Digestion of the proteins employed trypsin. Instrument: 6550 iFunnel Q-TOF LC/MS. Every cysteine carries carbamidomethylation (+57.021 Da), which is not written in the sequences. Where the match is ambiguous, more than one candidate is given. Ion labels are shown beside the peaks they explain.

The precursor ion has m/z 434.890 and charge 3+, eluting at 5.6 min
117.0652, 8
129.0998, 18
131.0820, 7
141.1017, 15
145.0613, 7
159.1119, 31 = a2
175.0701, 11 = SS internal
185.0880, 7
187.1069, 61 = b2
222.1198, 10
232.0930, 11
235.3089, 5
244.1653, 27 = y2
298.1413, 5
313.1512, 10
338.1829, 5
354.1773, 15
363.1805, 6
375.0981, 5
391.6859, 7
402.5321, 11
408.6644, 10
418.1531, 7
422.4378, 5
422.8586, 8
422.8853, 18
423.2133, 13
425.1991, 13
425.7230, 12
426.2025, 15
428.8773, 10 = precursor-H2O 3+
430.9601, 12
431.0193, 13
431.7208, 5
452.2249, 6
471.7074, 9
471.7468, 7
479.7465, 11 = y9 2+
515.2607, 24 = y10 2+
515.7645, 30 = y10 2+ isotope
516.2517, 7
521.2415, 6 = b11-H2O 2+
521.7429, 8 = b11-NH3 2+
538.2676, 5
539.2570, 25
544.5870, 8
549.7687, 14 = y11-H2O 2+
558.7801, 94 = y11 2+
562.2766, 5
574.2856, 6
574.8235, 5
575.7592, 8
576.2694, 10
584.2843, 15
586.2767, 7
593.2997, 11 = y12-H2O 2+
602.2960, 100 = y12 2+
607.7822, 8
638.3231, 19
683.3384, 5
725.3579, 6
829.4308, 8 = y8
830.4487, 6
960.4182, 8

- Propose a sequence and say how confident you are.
  1. VSSAEGAAKEEPK [99%]

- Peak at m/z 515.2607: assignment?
  Assignment for m/z 515.2607: y10 2+, i.e. the last 10 residues (AEGAAKEEPK), charge 2+.

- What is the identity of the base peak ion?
  m/z 602.2960 corresponds to y12 2+, i.e. the last 12 residues (SSAEGAAKEEPK), charge 2+.